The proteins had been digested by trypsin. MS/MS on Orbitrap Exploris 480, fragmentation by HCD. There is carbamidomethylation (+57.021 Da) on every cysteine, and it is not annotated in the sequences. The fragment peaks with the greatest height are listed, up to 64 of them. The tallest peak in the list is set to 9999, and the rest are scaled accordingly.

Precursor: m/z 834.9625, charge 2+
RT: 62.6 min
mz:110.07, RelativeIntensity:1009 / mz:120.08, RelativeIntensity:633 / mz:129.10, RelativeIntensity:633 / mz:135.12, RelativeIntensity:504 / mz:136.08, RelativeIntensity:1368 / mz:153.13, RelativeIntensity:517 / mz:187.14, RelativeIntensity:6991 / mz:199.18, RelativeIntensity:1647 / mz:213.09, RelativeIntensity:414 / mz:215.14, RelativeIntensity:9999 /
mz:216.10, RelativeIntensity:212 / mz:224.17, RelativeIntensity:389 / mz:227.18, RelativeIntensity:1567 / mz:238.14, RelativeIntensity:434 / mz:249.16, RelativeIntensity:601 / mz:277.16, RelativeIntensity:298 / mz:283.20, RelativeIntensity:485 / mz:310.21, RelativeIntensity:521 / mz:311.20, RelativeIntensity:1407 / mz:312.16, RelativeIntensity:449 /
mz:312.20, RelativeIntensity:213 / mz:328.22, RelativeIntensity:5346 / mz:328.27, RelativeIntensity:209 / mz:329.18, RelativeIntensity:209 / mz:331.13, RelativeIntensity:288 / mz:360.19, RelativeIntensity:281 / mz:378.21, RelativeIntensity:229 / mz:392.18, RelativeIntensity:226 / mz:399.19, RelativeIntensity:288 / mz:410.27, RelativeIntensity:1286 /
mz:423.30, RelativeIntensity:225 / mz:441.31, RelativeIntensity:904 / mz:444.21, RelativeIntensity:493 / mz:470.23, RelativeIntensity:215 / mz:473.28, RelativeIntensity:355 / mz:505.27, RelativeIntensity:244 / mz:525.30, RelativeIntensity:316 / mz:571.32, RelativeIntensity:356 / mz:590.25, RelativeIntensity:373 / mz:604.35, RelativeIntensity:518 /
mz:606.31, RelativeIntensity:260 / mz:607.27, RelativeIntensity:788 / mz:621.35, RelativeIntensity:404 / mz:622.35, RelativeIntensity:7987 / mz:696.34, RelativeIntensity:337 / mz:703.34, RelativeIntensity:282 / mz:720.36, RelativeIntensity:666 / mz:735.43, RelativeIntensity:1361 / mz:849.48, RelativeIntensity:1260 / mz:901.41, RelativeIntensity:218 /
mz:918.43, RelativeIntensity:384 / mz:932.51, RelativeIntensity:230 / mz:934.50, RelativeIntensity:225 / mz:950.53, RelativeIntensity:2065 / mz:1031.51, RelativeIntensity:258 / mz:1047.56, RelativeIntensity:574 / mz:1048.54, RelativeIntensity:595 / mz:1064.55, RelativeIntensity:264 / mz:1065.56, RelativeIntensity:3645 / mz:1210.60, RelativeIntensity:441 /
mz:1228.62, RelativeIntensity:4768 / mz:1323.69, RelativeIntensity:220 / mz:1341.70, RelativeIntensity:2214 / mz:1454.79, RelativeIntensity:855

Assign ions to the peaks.
b(2)+ 215.14; y(6)+ 622.35; a(2)+ 187.14; b(3)+ 328.22; y(11)+ 1228.62; y(10)+ 1065.56; y(12)+ 1341.70; y(9)+ 950.53; II-CO internal 199.18; II internal 227.18; y(3)+ 311.20; imm Y 136.08; y(7)+ 735.43; y(4)+ 410.27; y(8)+ 849.48; b(4)+ 441.31; y(13)+ 1454.79; LY-CO internal 249.16; y(10)-NH3+ 1048.54; b(9)+ 1047.56; b(3)-H2O+ 310.21; y(6)-H2O+ 604.35; y(1)+ 153.13; y(1)-H2O+ 135.12; DTNL internal 444.21; PDV internal 312.16; y(11)-H2O+ 1210.60; PD internal 213.09; y(2)+ 224.17; y(5)+ 525.30; LY internal 277.16; DTN internal 331.13; PDVS internal 399.19; ILYD internal 505.27; y(9)-H2O+ 932.51; LYD internal 392.18; b(4)-H2O+ 423.30; b(8)+ 934.50; y(12)-H2O+ 1323.69; PDVSA internal 470.23; TN internal 216.10; TNL internal 329.18

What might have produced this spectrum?
TIILYDTNLPDVSAK[Label:13C(6)] [0.99]

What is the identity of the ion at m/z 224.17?
m/z 224.17 is assigned as y(2)+, that is, the last 2 residues (AK), charge 1+.

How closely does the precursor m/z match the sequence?
m/z (calc) = 834.9611; error = +1.6 ppm.

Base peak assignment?
The peak at m/z 215.14 is b(2)+: the first 2 residues (TI), charge 1+.